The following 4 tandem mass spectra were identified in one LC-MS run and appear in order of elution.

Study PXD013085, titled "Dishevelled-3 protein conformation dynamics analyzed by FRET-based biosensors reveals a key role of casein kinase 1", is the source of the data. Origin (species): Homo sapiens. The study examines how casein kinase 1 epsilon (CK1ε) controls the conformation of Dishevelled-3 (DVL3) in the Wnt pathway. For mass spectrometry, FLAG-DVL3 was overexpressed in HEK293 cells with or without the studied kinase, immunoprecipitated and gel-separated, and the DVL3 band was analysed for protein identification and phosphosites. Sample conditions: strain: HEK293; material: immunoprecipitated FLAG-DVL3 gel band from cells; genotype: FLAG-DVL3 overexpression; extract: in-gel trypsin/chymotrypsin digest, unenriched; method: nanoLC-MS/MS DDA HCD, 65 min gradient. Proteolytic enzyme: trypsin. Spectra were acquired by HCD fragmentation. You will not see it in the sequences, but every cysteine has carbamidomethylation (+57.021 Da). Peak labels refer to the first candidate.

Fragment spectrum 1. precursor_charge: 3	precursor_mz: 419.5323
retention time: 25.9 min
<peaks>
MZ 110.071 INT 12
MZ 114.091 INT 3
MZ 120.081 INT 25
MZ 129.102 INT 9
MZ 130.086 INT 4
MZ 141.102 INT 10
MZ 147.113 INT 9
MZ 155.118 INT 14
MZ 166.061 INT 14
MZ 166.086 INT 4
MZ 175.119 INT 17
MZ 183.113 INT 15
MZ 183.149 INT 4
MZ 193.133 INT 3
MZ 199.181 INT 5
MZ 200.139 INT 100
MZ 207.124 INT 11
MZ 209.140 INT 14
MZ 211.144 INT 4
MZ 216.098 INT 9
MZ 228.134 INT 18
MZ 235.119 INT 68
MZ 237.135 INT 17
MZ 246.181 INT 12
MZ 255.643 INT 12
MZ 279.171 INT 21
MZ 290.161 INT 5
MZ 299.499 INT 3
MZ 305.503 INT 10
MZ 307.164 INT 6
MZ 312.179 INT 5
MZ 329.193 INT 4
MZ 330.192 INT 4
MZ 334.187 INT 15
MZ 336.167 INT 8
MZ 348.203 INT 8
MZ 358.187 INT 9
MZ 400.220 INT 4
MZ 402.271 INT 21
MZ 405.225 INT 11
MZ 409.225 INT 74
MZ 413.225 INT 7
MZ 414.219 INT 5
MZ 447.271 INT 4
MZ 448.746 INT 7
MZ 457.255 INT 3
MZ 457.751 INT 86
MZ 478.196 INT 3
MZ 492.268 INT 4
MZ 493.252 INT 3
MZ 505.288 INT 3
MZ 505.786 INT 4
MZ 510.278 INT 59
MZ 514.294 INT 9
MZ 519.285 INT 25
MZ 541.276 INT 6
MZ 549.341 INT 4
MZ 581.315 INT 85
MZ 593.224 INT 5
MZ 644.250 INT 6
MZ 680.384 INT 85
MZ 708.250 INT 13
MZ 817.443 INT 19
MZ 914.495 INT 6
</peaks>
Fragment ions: 147.11 = y1 +K, 246.18 = y2 +V, 402.27 = y4 +GV, 549.34 = y5 +F, 478.20 = b4, 593.22 = b5 +D, 708.25 = b6 +D, 129.10 = y1-H2O, 130.09 = y1-NH3, 644.25 = b6-CH4SO, 120.08 = F immonium
Leading candidate: KSM[+15.9949]DDDFGVVK 85%

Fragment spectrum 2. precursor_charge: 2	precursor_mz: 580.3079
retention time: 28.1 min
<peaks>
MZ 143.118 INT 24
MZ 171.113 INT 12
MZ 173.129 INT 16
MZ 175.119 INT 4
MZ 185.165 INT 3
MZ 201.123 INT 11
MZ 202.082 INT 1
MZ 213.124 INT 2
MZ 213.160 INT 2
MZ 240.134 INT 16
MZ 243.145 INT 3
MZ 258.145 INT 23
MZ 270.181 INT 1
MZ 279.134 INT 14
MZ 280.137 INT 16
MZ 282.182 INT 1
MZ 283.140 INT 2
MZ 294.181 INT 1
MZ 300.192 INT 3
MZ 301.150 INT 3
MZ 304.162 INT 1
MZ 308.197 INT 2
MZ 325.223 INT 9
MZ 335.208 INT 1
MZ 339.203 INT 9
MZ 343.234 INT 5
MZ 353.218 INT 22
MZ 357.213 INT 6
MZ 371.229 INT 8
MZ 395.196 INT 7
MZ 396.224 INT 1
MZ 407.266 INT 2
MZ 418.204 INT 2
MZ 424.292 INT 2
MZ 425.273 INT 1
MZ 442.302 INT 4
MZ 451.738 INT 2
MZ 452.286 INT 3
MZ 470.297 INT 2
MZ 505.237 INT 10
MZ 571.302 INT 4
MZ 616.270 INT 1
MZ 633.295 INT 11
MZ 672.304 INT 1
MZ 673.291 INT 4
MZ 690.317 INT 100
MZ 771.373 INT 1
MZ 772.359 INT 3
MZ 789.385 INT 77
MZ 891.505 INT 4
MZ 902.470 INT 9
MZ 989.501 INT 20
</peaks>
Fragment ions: 175.12 = y1 +R, 304.16 = y2 +E, 418.20 = y3 +N, 505.24 = y4 +S, 633.30 = y5 +Q, 690.32 = y6 +G, 789.39 = y7 +V, 395.20 = y7++, 902.47 = y8 +I, 451.74 = y8++, 989.50 = y9 +S, 171.11 = b2 +GI, 258.15 = b3 +S, 371.23 = b4 +I, 470.30 = b5 +V, 616.27 = y5-NH3, 672.30 = y6-H2O, 673.29 = y6-NH3, 771.37 = y7-H2O, 772.36 = y7-NH3, 240.13 = b3-H2O, 353.22 = b4-H2O, 452.29 = b5-H2O, 143.12 = a2, 343.23 = a4, 442.30 = a5, 571.30 = precursor-H2O++, 173.13 = internal-IS-CO, 185.17 = internal-IV-CO, 201.12 = internal-IS, 202.08 = internal-SN, 213.16 = internal-IV, 270.18 = internal-IVG, 282.18 = internal-SIV-H2O, 300.19 = internal-SIV, 357.21 = internal-SIVG
Leading candidate: GISIVGQSNER 99%

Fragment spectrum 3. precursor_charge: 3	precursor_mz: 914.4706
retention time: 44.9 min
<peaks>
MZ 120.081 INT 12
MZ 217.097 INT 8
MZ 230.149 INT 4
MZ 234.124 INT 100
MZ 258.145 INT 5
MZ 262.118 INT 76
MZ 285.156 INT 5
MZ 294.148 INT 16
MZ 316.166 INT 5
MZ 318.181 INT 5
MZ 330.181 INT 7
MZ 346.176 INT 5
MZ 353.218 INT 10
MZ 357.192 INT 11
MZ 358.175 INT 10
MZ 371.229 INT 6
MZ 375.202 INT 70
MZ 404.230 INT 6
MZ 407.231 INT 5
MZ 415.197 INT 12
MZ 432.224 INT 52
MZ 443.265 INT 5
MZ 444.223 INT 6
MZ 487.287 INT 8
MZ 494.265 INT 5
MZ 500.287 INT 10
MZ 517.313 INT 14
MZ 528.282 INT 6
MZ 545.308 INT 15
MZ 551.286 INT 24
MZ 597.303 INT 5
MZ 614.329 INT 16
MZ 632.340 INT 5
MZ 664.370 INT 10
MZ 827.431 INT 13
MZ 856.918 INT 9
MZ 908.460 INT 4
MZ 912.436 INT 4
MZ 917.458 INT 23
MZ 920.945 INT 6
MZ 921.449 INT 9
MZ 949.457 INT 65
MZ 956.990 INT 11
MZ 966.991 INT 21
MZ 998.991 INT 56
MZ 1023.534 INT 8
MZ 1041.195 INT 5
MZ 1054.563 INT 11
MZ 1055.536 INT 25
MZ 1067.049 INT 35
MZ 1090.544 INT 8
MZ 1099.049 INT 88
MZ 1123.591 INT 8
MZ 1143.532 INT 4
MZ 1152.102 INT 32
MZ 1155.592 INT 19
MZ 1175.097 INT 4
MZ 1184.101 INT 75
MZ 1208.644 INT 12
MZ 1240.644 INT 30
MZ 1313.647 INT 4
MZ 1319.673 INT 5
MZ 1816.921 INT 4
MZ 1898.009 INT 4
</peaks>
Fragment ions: 294.15 = y2 +M[+15.9949]K, 407.23 = y3 +I, 494.27 = y4 +S, 551.29 = y5 +G, 664.37 = y6 +I, 827.43 = y7 +Y, 1054.56 = y10 +GGI, 856.92 = y16++, 920.95 = y17++ +Q, 949.46 = y18++ +G, 998.99 = y19++ +V, 1055.54 = y20++ +I, 1099.05 = y21++ +S, 1155.59 = y22++ +I, 1184.10 = y23++ +G, 1240.64 = y24++ +L, 262.12 = b2 +NF, 375.20 = b3 +L, 432.22 = b4 +G, 545.31 = b5 +I, 632.34 = b6 +S, 230.15 = y2-CH4SO, 487.29 = y5-CH4SO, 912.44 = y17-NH3++, 917.46 = y18-CH4SO++, 966.99 = y19-CH4SO++, 1023.53 = y20-CH4SO++, 1067.05 = y21-CH4SO++, 1090.54 = y21-NH3++, 1123.59 = y22-CH4SO++, 1152.10 = y23-CH4SO++, 1175.10 = y23-H2O++, 1208.64 = y24-CH4SO++, 357.19 = b3-H2O, 358.18 = b3-NH3, 415.20 = b4-NH3, 528.28 = b5-NH3, 614.33 = b6-H2O, 234.12 = a2, 404.23 = a4, 517.31 = a5, 908.46 = precursor-H2O+++, 258.15 = internal-GIS, 285.16 = internal-VGQ, 318.18 = internal-FLG, 371.23 = internal-LGIS, 120.08 = F immonium, 921.45 = y17++ 13C
Leading candidate: NFLGISIVGQSNERGDGGIYIGSIM[+15.9949]K 99%

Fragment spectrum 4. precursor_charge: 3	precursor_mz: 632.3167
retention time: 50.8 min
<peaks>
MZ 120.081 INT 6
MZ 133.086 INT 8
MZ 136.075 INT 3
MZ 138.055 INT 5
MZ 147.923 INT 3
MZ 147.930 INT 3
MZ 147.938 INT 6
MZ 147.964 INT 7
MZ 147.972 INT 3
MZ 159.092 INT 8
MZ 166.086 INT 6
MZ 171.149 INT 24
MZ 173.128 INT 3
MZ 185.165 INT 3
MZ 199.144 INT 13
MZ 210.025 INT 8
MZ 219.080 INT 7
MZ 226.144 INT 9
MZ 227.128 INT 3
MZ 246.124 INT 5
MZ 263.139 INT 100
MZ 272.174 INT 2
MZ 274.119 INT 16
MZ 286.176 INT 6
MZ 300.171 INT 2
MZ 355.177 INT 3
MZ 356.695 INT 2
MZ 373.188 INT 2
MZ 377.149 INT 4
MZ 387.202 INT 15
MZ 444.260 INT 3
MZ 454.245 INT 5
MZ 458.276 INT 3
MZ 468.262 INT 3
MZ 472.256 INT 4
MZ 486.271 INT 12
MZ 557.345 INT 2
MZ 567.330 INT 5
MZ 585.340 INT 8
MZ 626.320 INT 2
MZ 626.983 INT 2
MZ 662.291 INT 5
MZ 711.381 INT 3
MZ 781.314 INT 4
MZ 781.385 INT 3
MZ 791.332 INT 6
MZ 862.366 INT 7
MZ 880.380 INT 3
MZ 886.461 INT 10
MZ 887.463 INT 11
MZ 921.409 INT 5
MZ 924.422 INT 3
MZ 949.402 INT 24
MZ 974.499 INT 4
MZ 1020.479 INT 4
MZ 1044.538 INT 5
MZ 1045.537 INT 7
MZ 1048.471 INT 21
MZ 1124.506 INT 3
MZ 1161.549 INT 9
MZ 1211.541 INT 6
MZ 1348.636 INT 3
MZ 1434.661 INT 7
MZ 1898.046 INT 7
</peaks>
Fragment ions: 166.09 = y1 +F, 263.14 = y2 +P, 924.42 = y9, 1124.51 = y11 +AE, 1211.54 = y12 +S, 199.14 = b2 +VV, 286.18 = b3 +S, 472.26 = b4 +W, 585.34 = b5 +L, 781.39 = b15++, 454.25 = b4-H2O, 567.33 = b5-H2O, 171.15 = a2, 444.26 = a4, 557.35 = a5, 246.12 = internal-SW-CO, 272.17 = internal-WL-CO, 274.12 = internal-SW, 300.17 = internal-WL, 355.18 = internal-VSW-H2O, 373.19 = internal-VSW, 387.20 = internal-SWL, 486.27 = internal-VSWL, 120.08 = F immonium, 159.09 = W immonium
Leading candidate: VVSWLVSAEGSHPDPAPF 99%